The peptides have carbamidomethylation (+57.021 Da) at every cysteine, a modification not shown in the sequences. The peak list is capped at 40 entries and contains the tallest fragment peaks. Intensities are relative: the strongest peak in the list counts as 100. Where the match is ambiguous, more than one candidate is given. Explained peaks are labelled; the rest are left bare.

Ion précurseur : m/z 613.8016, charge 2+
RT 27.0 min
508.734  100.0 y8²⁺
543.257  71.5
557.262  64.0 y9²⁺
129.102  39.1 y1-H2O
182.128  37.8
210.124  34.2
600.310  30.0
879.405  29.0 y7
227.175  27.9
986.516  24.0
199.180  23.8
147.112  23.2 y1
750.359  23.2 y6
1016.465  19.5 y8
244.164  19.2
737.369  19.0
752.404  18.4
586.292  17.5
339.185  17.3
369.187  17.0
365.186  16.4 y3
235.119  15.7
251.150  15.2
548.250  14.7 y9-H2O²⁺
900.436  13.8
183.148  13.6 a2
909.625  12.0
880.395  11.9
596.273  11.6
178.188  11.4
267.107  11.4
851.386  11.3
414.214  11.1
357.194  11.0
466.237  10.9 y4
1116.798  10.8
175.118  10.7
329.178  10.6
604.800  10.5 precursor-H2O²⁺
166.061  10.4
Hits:
1. IPHEFHTSMK (0.99)
Modifications: none
Precursor mass error: -2.2 ppm
Matched intensity: 40%
Bonds covered: 7 of 9
Protein: Synemin (SYNM, O15061)
Measured neutral mass: 1225.589 Da
Stretches of unproven order: F5-H6, S8-M9

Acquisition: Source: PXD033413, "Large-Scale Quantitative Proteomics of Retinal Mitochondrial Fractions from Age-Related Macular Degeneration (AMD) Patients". Sample origin: Homo sapiens. The sample: material: retinal pigment epithelium, organelle-enriched fraction; clinical group: no AMD (Minnesota Grading System stage 1). Proteins were proteolysed with trypsin. Data acquired on Orbitrap Fusion Lumos.